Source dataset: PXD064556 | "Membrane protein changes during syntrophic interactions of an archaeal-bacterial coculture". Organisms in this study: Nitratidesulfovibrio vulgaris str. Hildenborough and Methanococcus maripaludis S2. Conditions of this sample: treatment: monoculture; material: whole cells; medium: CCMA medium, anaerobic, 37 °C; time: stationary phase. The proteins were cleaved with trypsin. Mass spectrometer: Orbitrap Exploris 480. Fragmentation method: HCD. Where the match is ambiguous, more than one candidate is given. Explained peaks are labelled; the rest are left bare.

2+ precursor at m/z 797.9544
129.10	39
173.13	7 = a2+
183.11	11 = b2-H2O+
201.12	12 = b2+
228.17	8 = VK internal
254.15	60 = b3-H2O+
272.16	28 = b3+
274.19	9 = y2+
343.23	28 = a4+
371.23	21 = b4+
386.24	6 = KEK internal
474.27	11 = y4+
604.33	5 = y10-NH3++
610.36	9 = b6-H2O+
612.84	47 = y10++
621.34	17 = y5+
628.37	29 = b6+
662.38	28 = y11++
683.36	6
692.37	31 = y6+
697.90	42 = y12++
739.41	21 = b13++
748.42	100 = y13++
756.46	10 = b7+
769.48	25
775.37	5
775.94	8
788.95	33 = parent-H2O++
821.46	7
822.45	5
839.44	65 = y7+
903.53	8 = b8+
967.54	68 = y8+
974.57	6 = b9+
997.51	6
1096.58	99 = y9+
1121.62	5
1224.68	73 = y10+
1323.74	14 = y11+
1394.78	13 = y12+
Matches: {"VTAVKEKFAFAERV": "99%"}
PTMs: none
Calculated mass: 1593.8879 Da
Precursor error: +4.0 ppm
Taxon: Methanococcus maripaludis
Observed mass: 1593.894 Da